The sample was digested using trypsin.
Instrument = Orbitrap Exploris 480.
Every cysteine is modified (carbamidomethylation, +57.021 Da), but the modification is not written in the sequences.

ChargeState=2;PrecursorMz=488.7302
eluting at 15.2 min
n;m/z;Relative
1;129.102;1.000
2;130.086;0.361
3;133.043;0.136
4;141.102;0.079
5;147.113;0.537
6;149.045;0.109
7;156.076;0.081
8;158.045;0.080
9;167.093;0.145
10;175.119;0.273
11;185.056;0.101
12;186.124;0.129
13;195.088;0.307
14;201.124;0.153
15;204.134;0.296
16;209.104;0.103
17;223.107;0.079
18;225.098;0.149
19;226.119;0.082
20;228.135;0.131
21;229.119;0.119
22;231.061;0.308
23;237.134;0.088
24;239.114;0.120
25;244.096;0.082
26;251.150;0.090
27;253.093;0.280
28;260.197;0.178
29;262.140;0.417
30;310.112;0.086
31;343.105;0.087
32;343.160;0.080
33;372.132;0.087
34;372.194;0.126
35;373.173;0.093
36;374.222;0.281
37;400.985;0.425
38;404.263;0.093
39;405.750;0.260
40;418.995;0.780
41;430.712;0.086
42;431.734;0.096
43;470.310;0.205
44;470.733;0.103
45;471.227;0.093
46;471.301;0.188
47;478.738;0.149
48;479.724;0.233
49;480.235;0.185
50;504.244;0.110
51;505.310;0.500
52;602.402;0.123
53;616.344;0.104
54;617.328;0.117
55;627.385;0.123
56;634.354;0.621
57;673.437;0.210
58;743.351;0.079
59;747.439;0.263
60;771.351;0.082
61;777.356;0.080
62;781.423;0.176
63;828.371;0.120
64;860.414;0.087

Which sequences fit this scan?
1) QACLDQGGK (very high)

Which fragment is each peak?
* 129.102 = y1-H2O
* 130.086 = y1-NH3
* 133.043 = imm(C(cam))
* 147.113 = y1
* 186.124 = y2-H2O
* 204.134 = y2
* 343.105 = b3-NH3
* 479.724 = precursor-H2O^2
* 504.244 = y5
* 617.328 = y6
* 777.356 = y7

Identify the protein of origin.
von Willebrand factor (vwf, A0A8C4DJT8), residues 2739 to 2747.

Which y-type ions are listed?
y1, y2, y5, y6 and y7.

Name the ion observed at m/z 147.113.
m/z 147.113 is due to y1, that is, the last residue (K), charge 1+.